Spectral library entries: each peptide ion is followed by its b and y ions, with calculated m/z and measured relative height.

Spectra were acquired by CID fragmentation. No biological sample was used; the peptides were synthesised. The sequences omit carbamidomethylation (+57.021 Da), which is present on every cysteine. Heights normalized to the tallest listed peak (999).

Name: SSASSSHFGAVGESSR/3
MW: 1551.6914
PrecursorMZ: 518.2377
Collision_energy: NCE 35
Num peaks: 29
175.0713 50 b2
246.1084 20 b3
262.1510 20 y2
268.1272 20 y5^2+
317.6614 100 y6^2+
333.1405 30 b4
349.1830 80 y3
424.6803 20 b9^2+
455.2249 30 y9^2+
460.1989 180 b10^2+
478.2256 140 y4
509.7331 509 b11^2+
523.7543 10 y10^2+
535.2471 669 y5
538.2438 110 b12^2+
567.2703 130 y11^2+
602.7651 90 b13^2+
610.7864 260 y12^2+
634.3155 90 y6
644.2634 20 b7
646.2811 50 b14^2+
654.3024 659 y13^2+
689.7971 999 b15^2+
705.3526 20 y7
733.3369 50 y15^2+
762.3741 30 y8
848.3533 10 b9
919.3904 160 b10
1018.4589 20 b11

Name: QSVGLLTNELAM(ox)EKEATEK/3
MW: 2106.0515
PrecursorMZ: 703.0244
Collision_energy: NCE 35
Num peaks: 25
315.1663 20 b3
353.1925 10 y6^2+
372.1878 10 b4
448.2402 30 y4
485.2718 10 b5
491.2315 30 y8^2+
526.7501 50 y9^2+
577.2828 30 y5
583.2921 90 y10^2+
598.3559 40 b6
647.8134 30 y11^2+
755.3587 559 y13^2+
811.9008 999 y14^2+
813.4465 30 b8
830.4166 50 b15^2+
834.4203 20 y7
865.9351 20 b16^2+
868.4427 120 y15^2+
896.9535 420 y16^2+
916.4589 20 b17^2+
946.4877 320 y17^2+
980.9802 20 b18^2+
981.4557 50 y8
990.0037 30 y18^2+
1052.4928 20 y9

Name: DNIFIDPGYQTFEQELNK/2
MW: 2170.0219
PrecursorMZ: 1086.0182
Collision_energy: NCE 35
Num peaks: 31
343.1612 70 b3
374.2398 10 y3
490.2296 150 b4
503.2824 30 y4
603.3137 190 b5
631.3409 40 y5
718.3406 180 b6
727.3515 120 y12^2+
760.3835 100 y6
784.8650 60 y13^2+
841.4070 20 y14^2+
872.4149 20 b8
907.4520 70 y7
914.9412 320 y15^2+
971.4833 90 y16^2+
1008.4996 100 y8
1035.4781 110 b9
1136.5582 130 y9
1163.5367 60 b10
1264.5845 30 b11
1299.6216 50 y10
1356.6431 50 y11
1411.6528 60 b12
1453.6958 999 y12
1540.6954 40 b13
1568.7228 679 y13
1668.7540 30 b14
1681.8068 110 y14
1797.7966 30 b15
1828.8752 50 y15
1910.8807 30 b16

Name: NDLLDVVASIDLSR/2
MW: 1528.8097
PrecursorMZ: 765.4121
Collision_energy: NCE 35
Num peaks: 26
230.0771 20 b2
262.1510 100 y2
343.1612 280 b3
375.2350 230 y3
456.2453 150 b4
490.2620 539 y4
537.7931 10 y10^2+
571.2722 130 b5
603.3461 330 y5
650.8772 40 y12^2+
670.3406 509 b6
690.3781 909 y6
708.3907 20 y13^2+
761.4152 80 y7
769.4091 20 b7
840.4462 390 b8
860.4836 999 y8
927.4782 150 b9
959.5520 220 y9
1040.5623 80 b10
1074.5790 519 y10
1155.5892 80 b11
1187.6631 260 y11
1268.6732 100 b12
1300.7471 40 y12
1355.7053 70 b13

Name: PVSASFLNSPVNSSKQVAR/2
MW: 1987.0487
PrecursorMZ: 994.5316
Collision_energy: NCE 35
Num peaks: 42
284.1605 10 b3
345.2245 40 y3
355.1976 20 b4
442.2296 30 b5
473.2831 80 y4
494.7803 10 y9^2+
543.3067 40 y10^2+
589.2980 50 b6
601.3780 70 y5
643.8442 50 y12^2+
688.4100 110 y6
700.3862 30 y13^2+
702.3821 90 b7
758.3937 60 b15^2+
773.9205 110 y14^2+
775.4421 180 y7
816.4250 110 b8
817.4365 150 y15^2+
822.4230 40 b16^2+
852.9550 130 y16^2+
871.9572 20 b17^2+
889.4850 250 y8
896.4710 290 y17^2+
903.4570 130 b9
907.4758 60 b18^2+
946.0052 60 y18^2+
988.5534 20 y9
1085.6062 999 y10
1099.5782 50 b11
1172.6382 699 y11
1213.6212 50 b12
1286.6812 809 y12
1300.6532 40 b13
1387.6852 30 b14
1399.7653 370 y13
1515.7802 80 b15
1546.8336 160 y14
1633.8656 120 y15
1643.8387 40 b16
1742.9072 100 b17
1791.9348 10 y17
1813.9443 100 b18

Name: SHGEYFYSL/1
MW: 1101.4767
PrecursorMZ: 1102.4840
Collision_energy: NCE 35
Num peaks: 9
411.1623 70 b4
529.2657 20 y4
574.2256 180 b5
692.3290 30 y5
721.2940 480 b6
878.3931 40 y7
884.3574 999 b7
971.3893 480 b8
1015.4520 30 y8

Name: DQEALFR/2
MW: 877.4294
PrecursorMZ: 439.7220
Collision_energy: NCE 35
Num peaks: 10
175.1190 80 y1
244.0928 519 b2
322.1874 270 y2
373.1354 240 b3
382.2085 30 y6^2+
435.2714 180 y3
506.3085 440 y4
557.2566 120 b5
635.3511 999 y5
704.3250 60 b6